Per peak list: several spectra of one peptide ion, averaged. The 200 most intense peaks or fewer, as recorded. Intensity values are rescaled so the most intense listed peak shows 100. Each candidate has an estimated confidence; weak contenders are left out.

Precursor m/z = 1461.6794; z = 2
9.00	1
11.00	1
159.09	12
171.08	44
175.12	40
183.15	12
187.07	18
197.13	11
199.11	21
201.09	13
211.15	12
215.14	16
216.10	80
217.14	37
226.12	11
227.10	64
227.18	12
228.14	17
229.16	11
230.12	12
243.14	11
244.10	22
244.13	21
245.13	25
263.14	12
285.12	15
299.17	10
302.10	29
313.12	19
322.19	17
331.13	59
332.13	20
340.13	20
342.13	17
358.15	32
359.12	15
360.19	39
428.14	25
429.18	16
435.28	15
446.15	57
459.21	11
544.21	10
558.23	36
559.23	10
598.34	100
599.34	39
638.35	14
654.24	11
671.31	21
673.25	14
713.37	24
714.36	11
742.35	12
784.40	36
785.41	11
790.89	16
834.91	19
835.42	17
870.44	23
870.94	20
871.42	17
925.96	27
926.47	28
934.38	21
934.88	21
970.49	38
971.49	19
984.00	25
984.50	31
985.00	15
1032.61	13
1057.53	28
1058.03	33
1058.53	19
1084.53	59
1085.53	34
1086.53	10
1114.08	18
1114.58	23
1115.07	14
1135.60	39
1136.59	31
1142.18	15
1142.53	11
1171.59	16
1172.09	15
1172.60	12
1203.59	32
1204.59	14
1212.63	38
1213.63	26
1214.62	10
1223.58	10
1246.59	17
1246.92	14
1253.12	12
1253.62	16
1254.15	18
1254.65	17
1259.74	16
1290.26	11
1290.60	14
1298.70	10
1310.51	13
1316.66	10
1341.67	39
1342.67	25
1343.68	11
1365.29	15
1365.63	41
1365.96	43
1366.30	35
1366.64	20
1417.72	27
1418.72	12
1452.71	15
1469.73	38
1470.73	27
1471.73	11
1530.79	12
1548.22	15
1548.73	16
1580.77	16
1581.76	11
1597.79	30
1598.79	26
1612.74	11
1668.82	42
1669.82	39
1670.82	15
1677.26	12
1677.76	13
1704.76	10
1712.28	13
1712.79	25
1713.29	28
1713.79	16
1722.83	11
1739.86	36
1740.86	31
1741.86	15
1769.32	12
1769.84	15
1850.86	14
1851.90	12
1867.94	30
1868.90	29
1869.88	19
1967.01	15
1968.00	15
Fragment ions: 175.12 y1, 322.19 y2, 435.28 y3, 598.34 y4, 713.37 y5, 784.40 y6, 970.49 y7, 1084.53 y8, 1212.63 y9, 1341.67 y10, 1469.73 y11, 1597.79 y12, 1668.82 y13, 834.91 y13²⁺, 1739.86 y14, 870.44 y14²⁺, 1867.94 y15, 984.00 y16²⁺, 1057.53 y17²⁺, 1114.08 y18²⁺, 1171.59 y19²⁺, 1253.12 y20²⁺, 1580.77 y12-NH3, 790.89 y12-NH3²⁺, 1722.83 y14-NH3, 1365.63 b22-H2O²⁺, 230.12 a2, 299.17 internal-VQA, 159.09 imm W, 599.34 y4 iso1, 714.36 y5 iso1, 785.41 y6 iso1, 835.42 y13²⁺ iso1, 870.94 y14²⁺ iso1, 971.49 y7 iso1, 984.50 y16²⁺ iso1, 985.00 y16²⁺ iso2, 1058.03 y17²⁺ iso1, 1058.53 y17²⁺ iso2, 1085.53 y8 iso1, 1086.53 y8 iso2, 1114.58 y18²⁺ iso1, 1115.07 y18²⁺ iso2, 1172.09 y19²⁺ iso1, 1172.60 y19²⁺ iso2, 1213.63 y9 iso1, 1214.62 y9 iso2, 1253.62 y20²⁺ iso1, 1342.67 y10 iso1, 1343.68 y10 iso2, 1470.73 y11 iso1, 1471.73 y11 iso2, 1581.76 y12-NH3 iso1, 1598.79 y12 iso1, 1669.82 y13 iso1, 1670.82 y13 iso2, 1740.86 y14 iso1, 1741.86 y14 iso2
Likeliest peptide: QEC[Carbamidomethyl]YDLFVQAAQQEKNWADYLFR
Estimated probability: 0.99
Modifications: carbamidomethylation on C3
Molecular formula: C132H188N34O40S
Calculated monoisotopic mass: 2921.3443 Da
Matched intensity: 44%
Cleavages seen: 20 of 22

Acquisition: This sample is of Escherichia coli origin. Fragmented by HCD.